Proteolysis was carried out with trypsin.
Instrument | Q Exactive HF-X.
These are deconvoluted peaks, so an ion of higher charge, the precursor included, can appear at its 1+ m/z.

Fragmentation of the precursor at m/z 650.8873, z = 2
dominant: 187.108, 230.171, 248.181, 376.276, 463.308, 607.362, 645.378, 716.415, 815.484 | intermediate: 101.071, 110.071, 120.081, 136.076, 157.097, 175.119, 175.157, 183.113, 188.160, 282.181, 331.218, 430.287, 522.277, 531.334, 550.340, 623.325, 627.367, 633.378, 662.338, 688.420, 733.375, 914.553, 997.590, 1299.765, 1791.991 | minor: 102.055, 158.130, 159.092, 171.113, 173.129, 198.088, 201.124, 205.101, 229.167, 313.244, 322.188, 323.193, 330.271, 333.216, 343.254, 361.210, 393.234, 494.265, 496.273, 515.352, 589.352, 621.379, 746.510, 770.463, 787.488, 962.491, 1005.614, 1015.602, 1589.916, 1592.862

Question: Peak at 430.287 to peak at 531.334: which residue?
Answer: The residue mass of threonine (T) is 101.048, which matches the gap of 101.047.

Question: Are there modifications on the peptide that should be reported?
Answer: Yes, the peptide has a TMT 6/10/11-plex tag on the N-terminus.

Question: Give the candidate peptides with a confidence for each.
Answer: (tmt)-TVTNAVVTVPA
Estimated confidence: confident

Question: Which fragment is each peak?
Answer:
y2: 187.11
whole tag: 230.17
b1: 331.22
b2: 430.29
b3: 531.33
b4-H2O: 627.37
b4: 645.38
a5: 688.42
b5: 716.42
a6: 787.49
b6: 815.48
b7: 914.55
b8-H2O: 997.59
b8: 1015.60

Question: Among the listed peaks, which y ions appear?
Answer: y2.

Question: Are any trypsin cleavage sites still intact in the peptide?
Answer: None present.

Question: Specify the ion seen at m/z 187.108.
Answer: m/z 187.108 is due to y2, that is, the last 2 residues (PA), charge 1+.